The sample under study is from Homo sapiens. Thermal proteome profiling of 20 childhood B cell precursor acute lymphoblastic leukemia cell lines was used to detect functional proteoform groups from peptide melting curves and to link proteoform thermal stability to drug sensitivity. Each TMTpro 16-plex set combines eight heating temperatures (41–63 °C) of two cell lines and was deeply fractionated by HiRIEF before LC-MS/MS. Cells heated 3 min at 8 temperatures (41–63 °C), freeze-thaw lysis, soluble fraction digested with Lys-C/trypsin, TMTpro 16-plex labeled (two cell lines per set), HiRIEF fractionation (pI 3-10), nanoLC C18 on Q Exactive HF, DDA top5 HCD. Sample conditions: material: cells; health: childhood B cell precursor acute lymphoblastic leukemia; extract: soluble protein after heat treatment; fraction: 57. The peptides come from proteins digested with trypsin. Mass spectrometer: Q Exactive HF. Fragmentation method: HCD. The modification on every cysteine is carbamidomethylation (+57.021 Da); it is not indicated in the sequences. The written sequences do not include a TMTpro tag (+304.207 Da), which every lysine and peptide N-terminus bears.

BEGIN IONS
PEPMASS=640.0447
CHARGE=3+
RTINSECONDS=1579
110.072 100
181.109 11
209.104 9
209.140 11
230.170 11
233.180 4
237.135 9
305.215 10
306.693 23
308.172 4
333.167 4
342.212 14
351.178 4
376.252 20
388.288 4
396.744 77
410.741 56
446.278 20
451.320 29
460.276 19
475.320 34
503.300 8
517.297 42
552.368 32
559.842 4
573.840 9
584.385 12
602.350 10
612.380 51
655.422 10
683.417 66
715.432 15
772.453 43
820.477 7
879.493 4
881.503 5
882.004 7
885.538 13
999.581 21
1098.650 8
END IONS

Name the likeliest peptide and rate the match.
1) AVHAHVNLGYTK [high, 99%]

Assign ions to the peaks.
* 110.072 = imm H
* 181.109 = int. HA-28
* 209.104 = int. HA
* 209.140 = int. VH-28
* 237.135 = int. VH
* 305.215 = tag ion
* 306.693 = b3(2+)
* 308.172 = int. VHA
* 342.212 = b4(2+)
* 351.178 = int. HVN
* 376.252 = b1
* 410.741 = b5(2+)
* 451.320 = y1
* 460.276 = b6(2+)
* 475.320 = b2
* 517.297 = b7(2+)
* 552.368 = y2
* 573.840 = b8(2+)
* 584.385 = a3
* 602.350 = b9(2+)
* 612.380 = b3
* 655.422 = a4
* 683.417 = b4
* 715.432 = y3
* 772.453 = y4
* 820.477 = b5
* 885.538 = y5
* 999.581 = y6
* 1098.650 = y7

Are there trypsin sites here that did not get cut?
Missed cleavages: none.

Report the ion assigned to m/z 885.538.
What appears at m/z 885.538 is y5, namely the last 5 residues (LGYTK), charge 1+.

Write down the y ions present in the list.
y1, y2, y3, y4, y5, y6 and y7.

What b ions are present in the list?
b1, b2, b3, b4, b5, b6, b7, b8 and b9.